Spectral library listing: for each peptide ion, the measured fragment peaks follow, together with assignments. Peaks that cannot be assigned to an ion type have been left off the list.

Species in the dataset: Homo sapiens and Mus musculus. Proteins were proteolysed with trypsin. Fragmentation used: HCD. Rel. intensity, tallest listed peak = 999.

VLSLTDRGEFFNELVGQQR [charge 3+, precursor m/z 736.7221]
101.072 (138) [imm. Q];
102.055 (122) [imm. E];
120.081 (759) [imm. F];
175.119 (323) [y(1)];
185.165 (999) [a(2)];
201.123 (201) [int. LS];
213.160 (485) [b(2)];
244.093 (231) [int. NE];
282.181 (116) [b(3)-H2O];
300.192 (91) [b(3)];
488.258 (779) [y(4)];
587.326 (696) [y(5)];
700.410 (353) [y(6)];
790.398 (100) [y(13)^2];
829.453 (144) [y(7)];
898.438 (147) [y(15)^2];
943.497 (180) [y(8)];
954.981 (112) [y(16)^2];
971.518 (132) [b(9)];
989.988 (193) [y(17)-NH3^2];
998.498 (953) [y(17)^2];
1055.040 (135) [y(18)^2];
1118.584 (126) [b(10)]
Estimated confidence: 99%